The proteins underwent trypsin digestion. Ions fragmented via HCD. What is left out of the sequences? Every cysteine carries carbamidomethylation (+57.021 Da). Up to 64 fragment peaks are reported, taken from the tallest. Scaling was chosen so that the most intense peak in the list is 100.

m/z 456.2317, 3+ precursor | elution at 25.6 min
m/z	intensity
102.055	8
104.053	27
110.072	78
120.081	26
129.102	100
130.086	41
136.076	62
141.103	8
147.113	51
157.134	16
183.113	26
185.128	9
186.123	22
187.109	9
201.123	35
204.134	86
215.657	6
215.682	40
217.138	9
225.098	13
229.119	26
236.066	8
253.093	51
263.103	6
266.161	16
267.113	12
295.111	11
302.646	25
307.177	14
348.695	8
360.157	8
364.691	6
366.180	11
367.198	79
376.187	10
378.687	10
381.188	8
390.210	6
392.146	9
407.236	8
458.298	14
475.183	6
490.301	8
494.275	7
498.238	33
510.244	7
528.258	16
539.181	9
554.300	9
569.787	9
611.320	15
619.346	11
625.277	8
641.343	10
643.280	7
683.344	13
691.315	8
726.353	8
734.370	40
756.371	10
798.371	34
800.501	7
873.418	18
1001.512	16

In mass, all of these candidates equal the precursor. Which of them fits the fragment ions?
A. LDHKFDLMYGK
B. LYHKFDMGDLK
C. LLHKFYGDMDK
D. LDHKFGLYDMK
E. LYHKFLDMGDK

Answer: A (LDHKFDLMYGK). The b and y ion matches total 15 for A, 1 for B, 1 for C, 9 for D and 1 for E.

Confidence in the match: confident
Fragment matches:
147.113  y1
204.134  y2
367.198  y3
498.238  y4
611.320  y5
726.353  y6
873.418  y7
1001.512  y8
569.787  y9(2+)
229.119  b2
366.180  b3
494.275  b4
641.343  b5
756.371  b6
378.687  b6(2+)
129.102  y1-18
130.086  y1-17
186.123  y2-18
187.109  y2-17
201.123  a2
225.098  internal DH-28
253.093  internal DH
263.103  internal FD
266.161  internal HK
295.111  internal MY
360.157  internal DLM
376.187  internal FDL
381.188  internal DHK
528.258  internal DHKF
104.053  immonium M
110.072  immonium H
120.081  immonium F
136.076  immonium Y